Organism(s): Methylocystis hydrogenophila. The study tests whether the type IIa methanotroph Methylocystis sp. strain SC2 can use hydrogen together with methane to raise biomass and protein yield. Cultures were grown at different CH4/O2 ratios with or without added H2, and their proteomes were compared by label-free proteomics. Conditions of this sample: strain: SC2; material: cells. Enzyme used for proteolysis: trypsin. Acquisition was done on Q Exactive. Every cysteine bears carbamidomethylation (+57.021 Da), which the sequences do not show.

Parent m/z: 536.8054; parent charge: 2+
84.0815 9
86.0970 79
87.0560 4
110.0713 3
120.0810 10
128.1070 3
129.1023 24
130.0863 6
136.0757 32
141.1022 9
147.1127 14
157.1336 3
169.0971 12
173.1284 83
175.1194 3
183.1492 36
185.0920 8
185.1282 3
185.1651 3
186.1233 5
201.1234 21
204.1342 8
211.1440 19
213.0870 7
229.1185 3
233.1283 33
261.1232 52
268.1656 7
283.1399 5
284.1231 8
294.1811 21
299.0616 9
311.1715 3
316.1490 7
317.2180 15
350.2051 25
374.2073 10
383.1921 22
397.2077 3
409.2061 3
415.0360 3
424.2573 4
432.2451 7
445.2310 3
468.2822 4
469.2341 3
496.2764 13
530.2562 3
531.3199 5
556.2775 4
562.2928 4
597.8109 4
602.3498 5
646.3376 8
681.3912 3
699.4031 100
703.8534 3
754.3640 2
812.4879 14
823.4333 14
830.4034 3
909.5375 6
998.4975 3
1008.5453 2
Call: YPIPAVDIGK, probability 99%
PTMs: none; Theoretical neutral mass: 1071.5964 Da; Bonds covered: 8 of 9; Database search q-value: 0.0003; Protein match: L,D-transpeptidase (LMG27198_23570, A0A9W6LS69); Position in protein: 69-78; Order taken from the database: A5-V6
Labelled peaks: 84.0815 (Imm-K-NH3), 86.0970 (Imm-L/I), 129.1023 (y1-H2O), 130.0863 (y1-NH3), 136.0757 (Imm-Y), 141.1022 (int PA-CO), 147.1127 (y1), 169.0971 (int PA), 183.1492 (int PI-CO), 186.1233 (y2-H2O), 201.1234 (int DI-CO), 204.1342 (y2), 211.1440 (int PI), 229.1185 (int DI), 233.1283 (a2), 261.1232 (b2), 268.1656 (int PAV), 317.2180 (y3), 350.2051 (y7++), 374.2073 (b3), 383.1921 (int PAVD), 432.2451 (y4), 496.2764 (int PAVDI), 602.3498 (y6), 681.3912 (y7-H2O), 699.4031 (y7), 812.4879 (y8), 909.5375 (y9)